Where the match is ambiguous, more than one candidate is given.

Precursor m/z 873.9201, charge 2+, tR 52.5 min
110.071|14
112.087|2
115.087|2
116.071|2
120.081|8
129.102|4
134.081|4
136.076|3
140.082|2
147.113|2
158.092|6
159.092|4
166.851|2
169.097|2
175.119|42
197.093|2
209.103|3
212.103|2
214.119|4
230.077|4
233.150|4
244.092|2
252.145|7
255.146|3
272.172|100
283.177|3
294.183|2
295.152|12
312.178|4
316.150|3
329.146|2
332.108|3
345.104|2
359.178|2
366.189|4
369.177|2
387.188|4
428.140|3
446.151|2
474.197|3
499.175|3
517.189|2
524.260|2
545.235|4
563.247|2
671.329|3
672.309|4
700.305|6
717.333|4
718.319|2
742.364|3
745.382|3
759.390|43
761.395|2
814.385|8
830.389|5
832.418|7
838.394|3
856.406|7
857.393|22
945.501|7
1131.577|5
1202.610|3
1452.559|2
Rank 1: VNDDTAWLSGLTSDPR [0.99]
Elemental formula: C74H115N21O28
Precursor error: +2.1 ppm
Share of listed intensity explained: 48%
Cleavages seen: 9 of 15
From protein: BRISC and BRCA1-A complex member 1 (BABAM1, Q9NWV8)
Taxon: Homo sapiens
Order not shown by the fragments: V1-N2, D4-T5, G10-D14
Fragment assignments:
m/z 112.087: imm R-NH3
m/z 158.092: y1-NH3+
m/z 159.092: imm W
m/z 175.119: y1+
m/z 197.093: b2-NH3+
m/z 214.119: b2+
m/z 230.077: int. ND
m/z 255.146: y2-NH3+
m/z 272.172: y2+
m/z 329.146: b3+
m/z 332.108: int. DDT
m/z 345.104: int. NDD
m/z 446.151: int. NDDT
m/z 474.197: int. DTAW
m/z 671.329: y6-NH3+
m/z 745.382: y7+
m/z 832.418: y8+
m/z 945.501: y9+
m/z 1131.577: y10+
m/z 1202.610: y11+

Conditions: Organism: Homo sapiens. Precursors were fragmented using HCD.